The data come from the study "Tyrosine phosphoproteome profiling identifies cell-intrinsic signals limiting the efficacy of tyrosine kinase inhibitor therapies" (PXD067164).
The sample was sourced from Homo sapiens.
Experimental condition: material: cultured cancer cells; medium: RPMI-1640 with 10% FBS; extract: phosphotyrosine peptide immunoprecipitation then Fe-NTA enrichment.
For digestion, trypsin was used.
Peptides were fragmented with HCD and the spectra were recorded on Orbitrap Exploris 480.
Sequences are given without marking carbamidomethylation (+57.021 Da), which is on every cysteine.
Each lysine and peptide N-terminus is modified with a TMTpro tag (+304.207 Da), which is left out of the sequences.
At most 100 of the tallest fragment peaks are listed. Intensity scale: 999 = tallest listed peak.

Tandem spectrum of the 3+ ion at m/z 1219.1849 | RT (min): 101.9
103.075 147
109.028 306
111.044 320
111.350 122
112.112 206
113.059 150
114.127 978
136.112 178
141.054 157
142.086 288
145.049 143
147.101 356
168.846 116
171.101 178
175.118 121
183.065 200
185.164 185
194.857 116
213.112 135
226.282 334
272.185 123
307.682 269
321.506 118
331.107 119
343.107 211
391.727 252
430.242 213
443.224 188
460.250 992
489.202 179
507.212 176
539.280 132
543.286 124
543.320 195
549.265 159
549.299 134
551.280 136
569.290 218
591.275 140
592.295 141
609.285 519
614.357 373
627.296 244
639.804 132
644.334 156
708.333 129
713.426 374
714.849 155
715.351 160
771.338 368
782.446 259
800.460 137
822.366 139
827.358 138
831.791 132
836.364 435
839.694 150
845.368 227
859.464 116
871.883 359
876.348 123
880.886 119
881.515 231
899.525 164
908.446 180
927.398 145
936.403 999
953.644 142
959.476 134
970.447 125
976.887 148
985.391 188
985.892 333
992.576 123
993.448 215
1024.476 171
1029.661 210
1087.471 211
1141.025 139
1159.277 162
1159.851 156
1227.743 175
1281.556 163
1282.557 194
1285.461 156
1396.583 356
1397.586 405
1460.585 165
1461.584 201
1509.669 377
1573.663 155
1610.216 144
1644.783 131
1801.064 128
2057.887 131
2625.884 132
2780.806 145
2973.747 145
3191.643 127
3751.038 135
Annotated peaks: y1 +R 175.118, y4 +PST 460.250, y6 +TM[Oxidation] 708.333, y9 +DTY 1087.471, y12 +DEE 1460.585, y13 +I 1573.663, b2 +TH 543.320, b3 +A 614.357, b3^2+ 307.682, b4 +V 713.426, b5 +S 800.460, b6 +V 899.525, b14^2+ 985.391, y4-NH3 443.224, y5-CH4SO 543.286, y6-CH4SO 644.334, y8-CH4SO 908.446, y11-CH4SO 1281.556, y12-CH4SO 1396.583, y13-CH4SO 1509.669, b5-H2O 782.446, b5-H2O^2+ 391.727, b6-H2O 881.515, b8-H3PO4^2+ 549.299, b9-H2O^2+ 639.804, b11-H3PO4^2+ 714.849, b12-H3PO4^2+ 836.364, b12-H2O^2+ 876.348, b13-H3PO4^2+ 871.883, b14-H3PO4^2+ 936.403, b11-H3PO4^2+ isotope 715.351, b14^2+ isotope 985.892, y11-CH4SO isotope 1282.557, y12-CH4SO isotope 1397.586, y12 isotope 1461.584
Call: THAVSVS[Phospho]ETDDY[Phospho]AEIIDEEDTYTM[Oxidation]PSTR, high, 90%
Modifications: phosphorylation on S7, phosphorylation on Y12 and oxidation on M24 | Monoisotopic mass: 3654.5170 Da | Matched intensity: 43% | Cleavages seen: 12 of 27 | Source protein: Focal adhesion kinase 1 (PTK2, Q05397) | Protein's organism: Homo sapiens | Precursor neutral mass: 3654.533 Da